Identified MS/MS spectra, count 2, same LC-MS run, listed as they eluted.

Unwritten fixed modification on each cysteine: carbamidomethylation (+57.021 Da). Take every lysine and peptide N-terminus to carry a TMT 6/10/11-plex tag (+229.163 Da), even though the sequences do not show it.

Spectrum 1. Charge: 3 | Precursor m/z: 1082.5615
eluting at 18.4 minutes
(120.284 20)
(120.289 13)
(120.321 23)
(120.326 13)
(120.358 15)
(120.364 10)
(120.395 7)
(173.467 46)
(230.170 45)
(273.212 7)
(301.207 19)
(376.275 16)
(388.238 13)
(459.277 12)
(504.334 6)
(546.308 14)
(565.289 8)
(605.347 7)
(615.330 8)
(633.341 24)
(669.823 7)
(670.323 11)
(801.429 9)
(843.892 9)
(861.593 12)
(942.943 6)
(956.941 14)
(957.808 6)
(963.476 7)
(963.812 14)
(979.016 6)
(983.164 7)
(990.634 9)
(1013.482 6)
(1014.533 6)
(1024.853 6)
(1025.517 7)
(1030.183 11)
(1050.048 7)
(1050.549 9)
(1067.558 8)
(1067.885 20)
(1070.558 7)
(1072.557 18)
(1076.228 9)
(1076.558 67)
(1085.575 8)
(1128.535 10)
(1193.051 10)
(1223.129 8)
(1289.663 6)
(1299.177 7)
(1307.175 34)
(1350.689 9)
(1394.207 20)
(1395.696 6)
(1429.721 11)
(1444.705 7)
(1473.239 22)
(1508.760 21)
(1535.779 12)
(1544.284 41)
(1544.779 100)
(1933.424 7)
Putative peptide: ASASSPASSTAAAGSSSGPELTEEQKK + a sodium ion in place of a proton (+21.982 Da) (site open)
Estimated probability: 0.90
Protein match: Small glutamine-rich tetratricopeptide repeat-containing protein 2-like protein (CTHT_0031300, G0S4K2)
Residues: 83-109
Organism: Chaetomium thermophilum
Measured neutral mass: 3244.663 Da
Ions assigned: 230.170 [cleaved tag]; 273.212 [a_1]; 301.207 [b_1]; 376.275 [y_1]; 388.238 [b_2]; 459.277 [b_3]; 546.308 [b_4]; 605.347 [a_5]; 615.330 [b_5-H2O]; 633.341 [b_5]; 801.429 [b_7]; 861.593 [y_3]; 979.016 [y_14²⁺]; 990.634 [y_4]; 1014.533 [y_15²⁺]; 1050.048 [y_16²⁺]; 1050.549 [y_16²⁺+i]; 1085.575 [y_17²⁺]; 1223.129 [y_20²⁺]; 1289.663 [b_13]; 1307.175 [y_22²⁺]; 1350.689 [y_23²⁺]; 1394.207 [y_24²⁺]; 1429.721 [y_25²⁺]; 1473.239 [y_26²⁺]

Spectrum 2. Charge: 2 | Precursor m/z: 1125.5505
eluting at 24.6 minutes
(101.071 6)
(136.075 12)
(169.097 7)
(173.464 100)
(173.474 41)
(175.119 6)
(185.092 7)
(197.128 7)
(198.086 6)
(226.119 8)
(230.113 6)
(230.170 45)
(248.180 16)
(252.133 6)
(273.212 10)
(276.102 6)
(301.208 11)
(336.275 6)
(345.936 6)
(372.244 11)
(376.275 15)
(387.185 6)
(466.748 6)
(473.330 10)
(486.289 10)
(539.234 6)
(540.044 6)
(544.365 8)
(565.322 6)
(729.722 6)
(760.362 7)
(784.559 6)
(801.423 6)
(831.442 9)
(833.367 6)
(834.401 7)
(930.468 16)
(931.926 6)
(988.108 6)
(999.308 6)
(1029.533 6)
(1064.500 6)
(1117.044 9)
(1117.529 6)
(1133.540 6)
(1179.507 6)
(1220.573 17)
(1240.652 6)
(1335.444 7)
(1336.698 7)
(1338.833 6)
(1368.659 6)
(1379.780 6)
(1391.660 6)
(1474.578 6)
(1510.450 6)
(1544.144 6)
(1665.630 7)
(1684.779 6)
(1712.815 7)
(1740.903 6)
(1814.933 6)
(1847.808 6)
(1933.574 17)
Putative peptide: AANCGGVAVSGLEMAQNSQR selected as M+1
Estimated probability: 0.90
Elemental formula: C87[13C]4H154N29[15N]O32S2
Monoisotopic mass: 2248.0891 Da
Intensity explained: 25%
Protein match: Glutamate dehydrogenase (CTHT_0027970, G0S7F6)
Residues: 368-387
Organism: Chaetomium thermophilum
Measured neutral mass: 2249.086 Da (M+1 peak)
Ions assigned: 101.071 [Q immonium]; 175.119 [y_1]; 230.170 [cleaved tag]; 273.212 [a_1]; 301.208 [b_1]; 372.244 [b_2]; 486.289 [b_3]; 760.362 [b_6]; 834.401 [y_7]; 930.468 [b_8]; 1029.533 [b_9]; 1133.540 [y_10]; 1220.573 [y_11]

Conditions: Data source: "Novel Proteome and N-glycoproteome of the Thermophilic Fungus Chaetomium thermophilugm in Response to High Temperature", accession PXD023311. Organism: Thermochaetoides thermophila. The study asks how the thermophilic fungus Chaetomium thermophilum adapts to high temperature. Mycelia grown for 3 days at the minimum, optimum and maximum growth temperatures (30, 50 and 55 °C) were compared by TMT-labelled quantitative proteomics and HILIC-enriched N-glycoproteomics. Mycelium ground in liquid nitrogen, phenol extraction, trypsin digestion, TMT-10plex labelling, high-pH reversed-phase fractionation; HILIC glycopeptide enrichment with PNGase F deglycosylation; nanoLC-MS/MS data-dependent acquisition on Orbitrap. Conditions of this sample: strain: CGMCC 3.17990; material: mycelium; medium: CCM medium; time: 3 days growth; temperature: 30, 50 and 55 °C mixed in one TMT set; fraction: 4. Digest: trypsin. Recorded with HCD fragmentation (instrument: Q Exactive Plus).